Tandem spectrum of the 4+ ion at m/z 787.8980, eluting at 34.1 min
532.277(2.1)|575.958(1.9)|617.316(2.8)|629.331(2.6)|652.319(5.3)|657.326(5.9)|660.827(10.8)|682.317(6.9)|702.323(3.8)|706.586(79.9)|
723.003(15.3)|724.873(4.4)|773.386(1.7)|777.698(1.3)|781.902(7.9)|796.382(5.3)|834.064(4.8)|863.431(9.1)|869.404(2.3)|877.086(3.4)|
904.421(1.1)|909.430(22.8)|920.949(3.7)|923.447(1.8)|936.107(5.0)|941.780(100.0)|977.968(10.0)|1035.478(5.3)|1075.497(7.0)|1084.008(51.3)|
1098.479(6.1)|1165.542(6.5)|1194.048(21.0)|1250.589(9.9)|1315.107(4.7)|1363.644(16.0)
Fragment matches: 575.958 = y15+++, 617.316 = y11++, 652.319 = y17+++, 657.326 = int. PPELGY, 660.827 = y12++, 706.586 = y25++++, 723.003 = y19+++, 724.873 = y13++, 773.386 = y14-NH3++, 781.902 = y14++, 834.064 = y22+++, 863.431 = y15++, 877.086 = y23+++, 909.430 = y24+++, 920.949 = y16++, 923.447 = y8, 941.780 = y25+++, 977.968 = y17++, 1035.478 = y18++, 1075.497 = y19-NH3++, 1084.008 = y19++, 1165.542 = y20++, 1194.048 = y21++, 1250.589 = y22++, 1315.107 = y23++, 1363.644 = y24++
Possible identities:
- IIVPPELGYPDNDYNKSGPRPMTFSGQR, 99%
Modified residues: none
Formula: C140H214N38O43S
Precursor error: +5.8 ppm
Backbone bonds with an ion: 16 of 27
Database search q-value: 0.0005
Residues the ladder does not order: I1-V3, G18-R20, P21-R28

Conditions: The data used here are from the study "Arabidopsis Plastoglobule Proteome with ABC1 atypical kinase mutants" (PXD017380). Sample from Arabidopsis thaliana. Sample conditions: strain: Col-0; time: 2.5 weeks growth; medium: soil, 16 hour photoperiod. Peptides were generated by digestion with trypsin. The instrument in this experiment was Q Exactive.